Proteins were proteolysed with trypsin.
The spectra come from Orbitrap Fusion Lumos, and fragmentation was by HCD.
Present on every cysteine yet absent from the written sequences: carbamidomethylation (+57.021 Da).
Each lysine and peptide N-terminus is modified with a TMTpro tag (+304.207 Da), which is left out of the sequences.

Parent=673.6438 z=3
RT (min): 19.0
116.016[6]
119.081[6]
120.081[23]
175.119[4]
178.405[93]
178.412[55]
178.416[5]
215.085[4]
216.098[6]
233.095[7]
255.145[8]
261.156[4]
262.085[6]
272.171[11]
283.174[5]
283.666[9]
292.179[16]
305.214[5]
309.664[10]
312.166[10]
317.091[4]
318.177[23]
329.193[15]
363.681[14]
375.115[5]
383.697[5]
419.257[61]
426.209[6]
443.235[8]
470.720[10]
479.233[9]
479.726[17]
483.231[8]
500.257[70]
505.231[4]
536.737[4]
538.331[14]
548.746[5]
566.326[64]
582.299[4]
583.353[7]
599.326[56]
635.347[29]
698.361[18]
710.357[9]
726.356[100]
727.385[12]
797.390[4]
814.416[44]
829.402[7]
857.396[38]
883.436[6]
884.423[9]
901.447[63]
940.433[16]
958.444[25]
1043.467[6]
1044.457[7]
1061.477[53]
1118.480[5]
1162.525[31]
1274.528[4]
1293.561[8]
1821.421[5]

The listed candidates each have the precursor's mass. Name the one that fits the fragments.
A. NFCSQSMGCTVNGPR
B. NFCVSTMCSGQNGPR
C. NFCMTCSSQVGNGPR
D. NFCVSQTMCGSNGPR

C.

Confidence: 99%
Ion assignments:
* 726.356 = b3
* 500.257 = y5
* 566.326 = b2
* 901.447 = y9
* 419.257 = b1
* 599.326 = y6
* 1061.477 = y10
* 814.416 = y8
* 857.396 = b4
* 1162.525 = y11
* 958.444 = b5
* 120.081 = immonium F
* 698.361 = a3
* 940.433 = b5-H2O
* 329.193 = y3
* 538.331 = a2
* 727.385 = y7
* 272.171 = y2
* 312.166 = y3-NH3
* 884.423 = y9-NH3
* 710.357 = y7-NH3
* 443.235 = y4
* 483.231 = y5-NH3
* 255.145 = y2-NH3
* 1293.561 = y12
* 829.402 = a4
* 233.095 = int MT
* 1044.457 = y10-NH3
* 216.098 = int SQ
* 262.085 = int TC
* 426.209 = y4-NH3
* 1043.467 = y10-H2O
* 883.436 = y9-H2O
* 1118.480 = b6
* 305.214 = cleaved tag
* 1274.528 = b8-H2O
* 215.085 = int MT-H2O
* 797.390 = y8-NH3
* 582.299 = y6-NH3
* 175.119 = y1